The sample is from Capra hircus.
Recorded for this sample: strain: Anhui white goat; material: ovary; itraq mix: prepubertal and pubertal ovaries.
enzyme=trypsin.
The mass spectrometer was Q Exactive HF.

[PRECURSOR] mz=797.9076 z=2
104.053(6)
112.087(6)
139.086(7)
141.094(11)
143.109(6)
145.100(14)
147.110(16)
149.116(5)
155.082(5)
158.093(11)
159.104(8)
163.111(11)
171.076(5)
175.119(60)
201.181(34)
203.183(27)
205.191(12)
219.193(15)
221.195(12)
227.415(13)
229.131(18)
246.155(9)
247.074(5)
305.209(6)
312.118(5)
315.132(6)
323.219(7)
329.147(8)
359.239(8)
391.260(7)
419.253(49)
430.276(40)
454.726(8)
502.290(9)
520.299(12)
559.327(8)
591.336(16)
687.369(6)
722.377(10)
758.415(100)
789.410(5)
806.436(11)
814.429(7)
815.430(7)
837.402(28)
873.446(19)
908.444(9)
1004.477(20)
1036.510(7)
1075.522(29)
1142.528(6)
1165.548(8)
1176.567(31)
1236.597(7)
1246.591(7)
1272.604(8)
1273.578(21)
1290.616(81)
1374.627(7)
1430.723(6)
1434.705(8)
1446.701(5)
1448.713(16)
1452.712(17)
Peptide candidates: {"(+304.21)-NTAMDAQEALAR": 0.99}
Mods: an iTRAQ 8-plex tag on the N-terminus
Chemical formula: C58[13C]7H111N20[15N]O23S
Mass error: -5.1 ppm
Share of listed intensity explained: 57%
Backbone bonds with an ion: 11 of 11
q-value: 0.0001
Residues whose order the peaks leave open: none
Peak labels:
104.053(6) "immonium M"
112.087(6) "immonium R-NH3"
139.086(7) "?"
141.094(11) "?"
143.109(6) "?"
145.100(14) "?"
147.110(16) "?"
149.116(5) "?"
155.082(5) "?"
158.093(11) "y1-NH3"
159.104(8) "?"
163.111(11) "?"
171.076(5) "?"
175.119(60) "y1"
201.181(34) "?"
203.183(27) "?"
205.191(12) "?"
219.193(15) "?"
221.195(12) "?"
227.415(13) "?"
229.131(18) "y2-NH3"
246.155(9) "y2"
247.074(5) "internal-MD"
305.209(6) "whole tag"
312.118(5) "?"
315.132(6) "internal-DAQ"
323.219(7) "?"
329.147(8) "internal-AQE"
359.239(8) "y3"
391.260(7) "a1"
419.253(49) "b1"
430.276(40) "y4"
454.726(8) "?"
502.290(9) "b2-H2O"
520.299(12) "b2"
559.327(8) "y5"
591.336(16) "b3"
687.369(6) "y6"
722.377(10) "b4"
758.415(100) "y7"
789.410(5) "prec-NH3++"
806.436(11) "?"
814.429(7) "?"
815.430(7) "?"
837.402(28) "b5"
873.446(19) "y8"
908.444(9) "b6"
1004.477(20) "y9"
1036.510(7) "b7"
1075.522(29) "y10"
1142.528(6) "?"
1165.548(8) "b8"
1176.567(31) "y11"
1236.597(7) "b9"
1246.591(7) "?"
1272.604(8) "?"
1273.578(21) "?"
1290.616(81) "?"
1374.627(7) "?"
1430.723(6) "?"
1434.705(8) "?"
1446.701(5) "?"
1448.713(16) "?"
1452.712(17) "?"